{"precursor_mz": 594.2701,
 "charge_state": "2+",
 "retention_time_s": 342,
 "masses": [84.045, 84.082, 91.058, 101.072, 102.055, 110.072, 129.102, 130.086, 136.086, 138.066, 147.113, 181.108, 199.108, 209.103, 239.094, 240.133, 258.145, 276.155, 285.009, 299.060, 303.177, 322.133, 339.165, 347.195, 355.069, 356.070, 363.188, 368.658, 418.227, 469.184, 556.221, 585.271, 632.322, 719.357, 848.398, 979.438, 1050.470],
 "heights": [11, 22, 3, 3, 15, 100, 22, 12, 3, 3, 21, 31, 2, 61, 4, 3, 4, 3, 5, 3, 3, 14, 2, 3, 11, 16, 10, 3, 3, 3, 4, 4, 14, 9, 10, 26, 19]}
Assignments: 84.05 [immonium E-18], 84.08 [immonium K-17], 102.06 [immonium E], 110.07 [immonium H], 129.10 [y1-18], 130.09 [y1-17], 147.11 [y1], 181.11 [a2], 199.11 [internal PT], 209.10 [b2], 258.15 [y2-18], 276.16 [y2], 322.13 [b3-18], 363.19 [y3], 368.66 [b7-18^2+], 469.18 [b4], 556.22 [b5], 585.27 [p-18^2+], 632.32 [y6], 719.36 [y7], 848.40 [y8], 979.44 [y9], 1050.47 [y10]
First choice: HAMESPTASEK [0.99]
Modifications: none
Elemental formula: C48H78N14O19S
Calculated mass: 1186.5288 Da
Precursor error: -2.7 ppm
Share of listed intensity explained: 87%
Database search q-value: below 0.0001
Protein match: Ig-like domain-containing protein (MXAN_4439, Q1D413)
Protein's organism: Myxococcus xanthus

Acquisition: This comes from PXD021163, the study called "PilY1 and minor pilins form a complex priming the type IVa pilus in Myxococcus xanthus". Origin (species): Myxococcus xanthus DK 1622. Experimental condition: strain: DK1622 derivative. Protein digestion was performed with trypsin. The experiment used Q Exactive as its mass spectrometer.